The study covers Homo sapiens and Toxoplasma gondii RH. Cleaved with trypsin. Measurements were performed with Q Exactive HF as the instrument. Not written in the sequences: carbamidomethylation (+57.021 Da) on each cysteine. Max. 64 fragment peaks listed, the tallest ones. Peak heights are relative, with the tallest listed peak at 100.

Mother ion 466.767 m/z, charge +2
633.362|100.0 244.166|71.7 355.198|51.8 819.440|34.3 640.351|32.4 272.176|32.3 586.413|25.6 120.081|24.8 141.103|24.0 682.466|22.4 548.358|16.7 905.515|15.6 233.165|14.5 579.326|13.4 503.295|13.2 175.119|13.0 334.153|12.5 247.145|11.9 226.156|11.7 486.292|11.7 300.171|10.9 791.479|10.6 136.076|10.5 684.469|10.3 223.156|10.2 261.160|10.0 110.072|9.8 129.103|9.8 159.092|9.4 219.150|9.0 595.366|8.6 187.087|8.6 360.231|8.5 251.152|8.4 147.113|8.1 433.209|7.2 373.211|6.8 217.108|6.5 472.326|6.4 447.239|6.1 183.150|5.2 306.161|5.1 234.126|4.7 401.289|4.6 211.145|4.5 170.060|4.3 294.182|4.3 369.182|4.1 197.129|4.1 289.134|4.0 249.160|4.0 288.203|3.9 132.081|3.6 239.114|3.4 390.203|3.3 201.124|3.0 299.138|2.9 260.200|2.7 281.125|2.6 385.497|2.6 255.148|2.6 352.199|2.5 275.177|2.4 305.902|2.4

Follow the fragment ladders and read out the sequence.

The precursor's neutral mass is 931.519 Da, given m/z 466.767 and charge 2+.

Starting from water plus a proton (19.018), the y series reads from the C-terminus:
y1 147.113: +128.095 = K
y2 244.166: +97.053 = P
y3 373.211: +129.045 = E
y4 486.292: +113.081 = L/I
y5 633.362: +147.070 = F
y6 819.440: +186.078 = W
From the final y ion to the full peptide (MH+): 113.09 = L/I

For the b series, read from the N-terminus and start from a proton (1.007):
b2 300.171: +299.164 = a gap that may be L/I + W (this step gives no order)
b3 447.239: +147.068 = F

The matched peptide is LWFIEPK, calculated mass 931.517 Da. Note that the steps do not separate L from I.

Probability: 0.99
Explained peaks: 147.11 is y1, 244.17 is y2, 373.21 is y3, 486.29 is y4, 633.36 is y5, 819.44 is y6, 300.17 is b2, 447.24 is b3, 129.10 is y1-H2O, 226.16 is y2-H2O, 355.20 is y3-H2O, 272.18 is a2, 233.17 is int. FI-CO, 261.16 is int. FI, 306.16 is int. WF-CO, 334.15 is int. WF, 390.20 is int. FIE, 120.08 is imm(F), 159.09 is imm(W)